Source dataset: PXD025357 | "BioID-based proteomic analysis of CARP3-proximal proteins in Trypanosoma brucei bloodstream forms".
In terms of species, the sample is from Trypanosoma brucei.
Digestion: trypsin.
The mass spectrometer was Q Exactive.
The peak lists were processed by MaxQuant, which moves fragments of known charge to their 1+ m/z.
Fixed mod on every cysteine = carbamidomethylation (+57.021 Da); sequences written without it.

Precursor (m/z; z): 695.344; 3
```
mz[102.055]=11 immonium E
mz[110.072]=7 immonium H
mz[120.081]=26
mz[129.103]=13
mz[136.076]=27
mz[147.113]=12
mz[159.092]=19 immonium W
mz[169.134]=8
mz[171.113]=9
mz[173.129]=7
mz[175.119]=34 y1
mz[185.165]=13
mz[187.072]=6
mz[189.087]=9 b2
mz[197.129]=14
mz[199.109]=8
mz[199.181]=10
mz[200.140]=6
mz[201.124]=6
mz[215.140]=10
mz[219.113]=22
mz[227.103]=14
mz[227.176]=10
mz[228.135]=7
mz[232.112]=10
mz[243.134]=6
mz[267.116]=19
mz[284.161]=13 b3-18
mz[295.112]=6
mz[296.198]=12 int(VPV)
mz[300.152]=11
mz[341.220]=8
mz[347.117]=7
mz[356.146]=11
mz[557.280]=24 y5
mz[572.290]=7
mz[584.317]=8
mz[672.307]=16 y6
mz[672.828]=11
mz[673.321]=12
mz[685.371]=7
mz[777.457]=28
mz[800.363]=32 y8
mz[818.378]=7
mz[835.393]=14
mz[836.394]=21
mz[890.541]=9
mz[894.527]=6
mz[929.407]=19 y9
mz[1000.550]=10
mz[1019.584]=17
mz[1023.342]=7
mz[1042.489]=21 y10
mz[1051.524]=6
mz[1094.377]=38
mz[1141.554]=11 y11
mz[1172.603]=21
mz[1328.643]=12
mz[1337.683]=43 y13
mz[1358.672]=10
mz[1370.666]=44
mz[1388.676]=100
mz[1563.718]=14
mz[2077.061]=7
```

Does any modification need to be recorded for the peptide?
Yes, report deamidation on N14.

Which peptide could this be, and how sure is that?
STLWCVPVVLEGAN[Deamidated]GTSHR, 0.99

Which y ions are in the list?
y1, y5, y6, y8, y9, y10, y11 and y13.

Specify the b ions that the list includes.
b2.

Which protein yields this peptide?
Aminopeptidase (Tb03.48K5.390, Q582Q6), residues 483 to 501.